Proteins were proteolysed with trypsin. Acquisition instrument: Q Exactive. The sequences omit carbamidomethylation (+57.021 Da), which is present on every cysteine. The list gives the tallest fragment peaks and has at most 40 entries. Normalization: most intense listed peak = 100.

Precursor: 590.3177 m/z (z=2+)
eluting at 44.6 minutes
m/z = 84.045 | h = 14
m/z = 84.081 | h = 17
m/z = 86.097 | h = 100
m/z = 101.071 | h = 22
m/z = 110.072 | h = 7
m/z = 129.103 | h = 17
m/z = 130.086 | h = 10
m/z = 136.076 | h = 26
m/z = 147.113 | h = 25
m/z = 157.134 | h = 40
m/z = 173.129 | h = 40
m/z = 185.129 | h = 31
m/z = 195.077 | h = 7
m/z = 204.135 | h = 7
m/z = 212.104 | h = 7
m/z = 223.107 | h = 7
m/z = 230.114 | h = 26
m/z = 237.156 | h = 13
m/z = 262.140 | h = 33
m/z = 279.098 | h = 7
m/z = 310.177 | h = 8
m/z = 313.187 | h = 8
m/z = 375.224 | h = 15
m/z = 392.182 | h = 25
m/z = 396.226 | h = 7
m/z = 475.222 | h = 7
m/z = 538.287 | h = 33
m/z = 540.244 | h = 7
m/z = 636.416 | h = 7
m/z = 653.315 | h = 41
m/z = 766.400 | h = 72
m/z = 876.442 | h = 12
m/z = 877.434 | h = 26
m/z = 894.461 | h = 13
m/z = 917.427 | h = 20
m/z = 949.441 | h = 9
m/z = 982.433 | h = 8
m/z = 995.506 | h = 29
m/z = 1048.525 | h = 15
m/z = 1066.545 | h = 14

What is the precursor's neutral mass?
Neutral mass: 1178.621 Da; formula: (m/z − 1.00728) × 2.

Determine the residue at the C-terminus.
Lysine [K].

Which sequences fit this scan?
LATQLDYIDK
Probability: 99%

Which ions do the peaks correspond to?
immonium Q-NH3 = 84.045, immonium K-NH3 = 84.081, immonium L/I = 86.097, immonium Q = 101.071, y1-H2O = 129.103, y1-NH3 = 130.086, immonium Y = 136.076, y1 = 147.113, a2 = 157.134, b2 = 185.129, int. TQ-H2O = 212.104, int. TQ = 230.114, y2 = 262.140, int. DY = 279.098, y3 = 375.224, int. LDY = 392.182, b4-H2O = 396.226, y4 = 538.287, y5 = 653.315, y6 = 766.400, y7-H2O = 876.442, y7-NH3 = 877.434, y7 = 894.461, y8 = 995.506, y9-H2O = 1048.525, y9 = 1066.545

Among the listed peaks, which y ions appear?
y1, y2, y3, y4, y5, y6, y7, y8 and y9.

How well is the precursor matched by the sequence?
Calculated m/z 590.3164 implies an error of +2.2 ppm.

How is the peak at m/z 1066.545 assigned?
m/z: 1066.545 | Ion: y9 | Description: the last 9 residues (ATQLDYIDK), charge 1+

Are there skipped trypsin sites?
Zero missed sites.